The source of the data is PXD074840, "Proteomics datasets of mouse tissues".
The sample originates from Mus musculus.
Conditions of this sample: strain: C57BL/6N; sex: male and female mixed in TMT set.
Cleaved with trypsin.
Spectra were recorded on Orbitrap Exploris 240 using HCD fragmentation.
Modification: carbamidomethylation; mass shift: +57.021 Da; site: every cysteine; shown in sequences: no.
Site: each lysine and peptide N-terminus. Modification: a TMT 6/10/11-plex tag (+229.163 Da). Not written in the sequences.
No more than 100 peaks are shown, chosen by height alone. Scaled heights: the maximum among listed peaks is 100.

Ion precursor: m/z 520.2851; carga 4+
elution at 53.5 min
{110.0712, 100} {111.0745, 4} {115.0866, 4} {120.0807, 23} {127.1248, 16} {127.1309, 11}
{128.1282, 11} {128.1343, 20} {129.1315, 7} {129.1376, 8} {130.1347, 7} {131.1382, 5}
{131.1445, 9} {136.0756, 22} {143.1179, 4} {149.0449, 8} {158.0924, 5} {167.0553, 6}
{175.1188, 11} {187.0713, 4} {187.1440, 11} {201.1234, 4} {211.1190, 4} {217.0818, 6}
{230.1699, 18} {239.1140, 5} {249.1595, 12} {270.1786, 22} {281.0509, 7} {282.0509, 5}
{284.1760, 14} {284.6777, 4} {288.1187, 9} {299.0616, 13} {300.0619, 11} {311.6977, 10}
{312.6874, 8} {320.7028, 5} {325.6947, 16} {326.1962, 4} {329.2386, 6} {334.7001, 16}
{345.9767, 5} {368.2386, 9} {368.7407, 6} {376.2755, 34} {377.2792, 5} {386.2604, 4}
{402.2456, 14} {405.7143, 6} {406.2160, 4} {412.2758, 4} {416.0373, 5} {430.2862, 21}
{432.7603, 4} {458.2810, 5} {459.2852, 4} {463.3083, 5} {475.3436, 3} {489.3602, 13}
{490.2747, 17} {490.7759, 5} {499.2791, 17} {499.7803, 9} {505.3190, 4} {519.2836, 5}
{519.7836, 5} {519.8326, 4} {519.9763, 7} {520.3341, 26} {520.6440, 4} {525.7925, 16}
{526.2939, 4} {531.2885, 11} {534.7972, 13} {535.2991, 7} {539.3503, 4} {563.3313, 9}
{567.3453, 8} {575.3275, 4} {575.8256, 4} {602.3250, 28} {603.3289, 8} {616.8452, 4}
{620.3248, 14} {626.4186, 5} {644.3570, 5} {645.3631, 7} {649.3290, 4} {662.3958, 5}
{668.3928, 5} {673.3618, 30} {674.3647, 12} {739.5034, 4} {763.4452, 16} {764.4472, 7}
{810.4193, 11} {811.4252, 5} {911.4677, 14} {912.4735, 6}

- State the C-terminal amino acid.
  That is arginine (R).

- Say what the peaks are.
  - 175.1188: y1 +R
- 402.2456: y4 +GLG
- 531.2885: y5 +E
- 602.3250: y6 +A
- 673.3618: y7 +A
- 810.4193: y8 +H
- 405.7143: y8++
- 911.4677: y9 +T
- 649.3290: y13++
- 329.2386: b1 +V
- 430.2862: b2 +T
- 567.3453: b3 +H
- 284.1760: b3++
- 668.3928: b4 +T
- 334.7001: b4++
- 499.2791: b7++ +ITD
- 534.7972: b8++ +A
- 158.0924: y1-NH3
- 412.2758: b2-H2O
- 325.6947: b4-H2O++
- 432.7603: b6-H2O++
- 490.2747: b7-H2O++
- 525.7925: b8-H2O++
- 575.3275: b9-H2O++
- 539.3503: a3
- 187.0713: internal DA
- 201.1234: internal VT
- 211.1190: internal TH-CO
- 217.0818: internal TD
- 239.1140: internal TH
- 288.1187: internal TDA
- 110.0712: immonium H
- 230.1699: cleaved tag
- 127.1248: reporter ion
- 127.1309: reporter ion
- 128.1282: reporter ion
- 128.1343: reporter ion
- 129.1315: reporter ion
- 129.1376: reporter ion
- 130.1347: reporter ion
- 131.1382: reporter ion
- 131.1445: reporter ion
- 111.0745: immonium H 13C
- 284.6777: b3++ 13C
- 326.1962: b4-H2O++ 13C
- 406.2160: y8++ 13C
- 490.7759: b7-H2O++ 13C
- 499.7803: b7++ 13C
- 526.2939: b8-H2O++ 13C
- 535.2991: b8++ 13C
- 575.8256: b9-H2O++ 13C
- 603.3289: y6 13C
- 674.3647: y7 13C
- 811.4252: y8 13C
- 912.4735: y9 13C

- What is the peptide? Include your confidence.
  1) VTHTITDAVTHAAEGLGR, probability 0.99